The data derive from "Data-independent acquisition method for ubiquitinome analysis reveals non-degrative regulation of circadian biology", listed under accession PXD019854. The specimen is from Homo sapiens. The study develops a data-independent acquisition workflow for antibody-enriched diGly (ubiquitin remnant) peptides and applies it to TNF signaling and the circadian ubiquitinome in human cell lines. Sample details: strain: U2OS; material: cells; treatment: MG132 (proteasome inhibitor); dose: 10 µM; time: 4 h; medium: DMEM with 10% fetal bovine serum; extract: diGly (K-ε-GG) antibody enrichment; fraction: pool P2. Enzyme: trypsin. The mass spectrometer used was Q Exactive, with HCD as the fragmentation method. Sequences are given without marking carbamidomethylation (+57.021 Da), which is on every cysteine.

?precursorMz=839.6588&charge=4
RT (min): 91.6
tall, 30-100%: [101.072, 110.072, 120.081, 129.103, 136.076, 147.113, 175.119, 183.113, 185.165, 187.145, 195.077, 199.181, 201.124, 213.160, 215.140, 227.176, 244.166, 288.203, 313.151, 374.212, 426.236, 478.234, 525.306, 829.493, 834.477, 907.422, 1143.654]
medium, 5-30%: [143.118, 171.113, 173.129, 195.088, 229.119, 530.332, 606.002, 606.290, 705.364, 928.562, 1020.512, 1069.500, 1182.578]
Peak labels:
| m/z | ion |
|---|---|
| 101.072 | immonium Q |
| 110.072 | immonium H |
| 120.081 | immonium F |
| 129.103 | y1-H2O |
| 136.076 | immonium Y |
| 147.113 | y1 |
| 201.124 | a2 |
| 229.119 | b2 |
| 244.166 | y2 |
| 478.234 | y4 |
| 606.290 | y5 |
| 705.364 | y6 |
| 907.422 | y8 |
| 1020.512 | y9 |
| 1069.500 | b10 |
| 1182.578 | b11 |
Suggested sequence: EVDPTGHSFVLVTSLGLTYDGM[Oxidation]LSDVQSM[Oxidation]PK
Probability correct: 0.90
Theoretical neutral mass: 3354.6000 Da
Backbone bonds with an ion: 10 of 30
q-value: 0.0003
Species: Homo sapiens